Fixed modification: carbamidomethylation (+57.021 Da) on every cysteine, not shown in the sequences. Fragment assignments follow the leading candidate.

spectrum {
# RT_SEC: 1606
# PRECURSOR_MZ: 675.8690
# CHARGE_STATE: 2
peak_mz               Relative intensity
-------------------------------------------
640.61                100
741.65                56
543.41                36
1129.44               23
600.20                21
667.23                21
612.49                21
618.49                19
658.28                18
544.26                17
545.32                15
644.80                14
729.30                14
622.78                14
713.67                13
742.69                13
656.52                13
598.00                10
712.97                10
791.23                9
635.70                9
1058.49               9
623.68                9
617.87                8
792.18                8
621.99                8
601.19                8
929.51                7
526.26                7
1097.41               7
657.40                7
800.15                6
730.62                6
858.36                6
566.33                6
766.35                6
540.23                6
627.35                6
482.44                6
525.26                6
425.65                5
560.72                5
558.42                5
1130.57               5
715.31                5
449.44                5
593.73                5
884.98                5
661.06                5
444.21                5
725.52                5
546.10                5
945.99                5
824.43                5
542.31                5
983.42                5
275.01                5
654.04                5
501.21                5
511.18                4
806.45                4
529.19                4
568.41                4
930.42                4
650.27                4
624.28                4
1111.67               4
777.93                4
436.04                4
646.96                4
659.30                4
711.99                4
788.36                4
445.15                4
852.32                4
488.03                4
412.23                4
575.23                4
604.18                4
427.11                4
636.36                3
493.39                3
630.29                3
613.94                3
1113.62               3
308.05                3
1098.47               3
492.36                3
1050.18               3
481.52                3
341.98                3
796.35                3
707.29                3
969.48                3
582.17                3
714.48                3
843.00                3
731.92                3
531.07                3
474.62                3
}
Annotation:
658.28: y(5)
729.30: y(6)
858.36: y(7)
929.51: y(8)
1058.49: y(9)
1129.44: y(10)
806.45: b(8)
969.48: b(9)
1097.41: b(10)
604.18: b(6)-H2O
788.36: b(8)-H2O
659.30: y(5) isotope
930.42: y(8) isotope
1098.47: b(10) isotope
1130.57: y(10) isotope
Candidates:
#1 SK[Label:13C(6)]AEAEALYQTK[Label:13C(6)] - 99%
Elemental formula: C46[13C]12H95N15O21 | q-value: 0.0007 | Measured neutral mass: 1349.723 Da

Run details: Sample source (organism): Mus musculus. Protein cleavage by trypsin. MS2 fragmentation method: CID. Fragment tolerance: 0.5 m/z.